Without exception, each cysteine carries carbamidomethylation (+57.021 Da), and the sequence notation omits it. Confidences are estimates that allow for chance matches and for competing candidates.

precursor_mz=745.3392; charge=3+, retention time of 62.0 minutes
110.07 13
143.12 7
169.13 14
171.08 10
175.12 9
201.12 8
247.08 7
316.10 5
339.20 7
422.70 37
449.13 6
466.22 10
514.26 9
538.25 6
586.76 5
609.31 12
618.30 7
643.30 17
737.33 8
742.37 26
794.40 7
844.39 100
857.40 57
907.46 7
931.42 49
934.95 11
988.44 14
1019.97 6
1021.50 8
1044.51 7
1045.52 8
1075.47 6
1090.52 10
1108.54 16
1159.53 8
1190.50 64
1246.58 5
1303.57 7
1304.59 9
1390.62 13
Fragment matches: y1 (175.12); int(LS) (201.12); y6++ (422.70); y7++ (466.22); b6-H2O (609.31); y4 (618.30); y6 (844.39); y7 (931.42); b9 (988.44); y8 (1044.51); y8 13C (1045.52); b10 (1075.47); y9 (1159.53); b11 (1190.50); y10 (1246.58); b12 (1303.57); b13 (1390.62)
What it could be:
1) AQADLQVDM[Oxidation]SDLSPEEQWR	0.90
Calculated monoisotopic mass: 2232.9957 Da | Precursor error: +0.0 ppm | Intensity explained: 57% | Backbone bonds with an ion: 7 of 18 | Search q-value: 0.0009 | Protein match: Ring finger protein 121 (Rnf121, D3ZN19) | Taxon: Rattus norvegicus | Neutral mass: 2232.996 Da | Stretches of unproven order: A1-M9, P14-E15, E16-W18

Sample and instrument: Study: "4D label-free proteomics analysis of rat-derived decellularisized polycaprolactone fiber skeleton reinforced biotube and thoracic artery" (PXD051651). The sample was obtained from Rattus norvegicus. Experimental condition: material: decellularized polycaprolactone fiber reinforced biotube. The sample was digested using trypsin. Mass spectrometer Orbitrap Fusion, fragmentation HCD.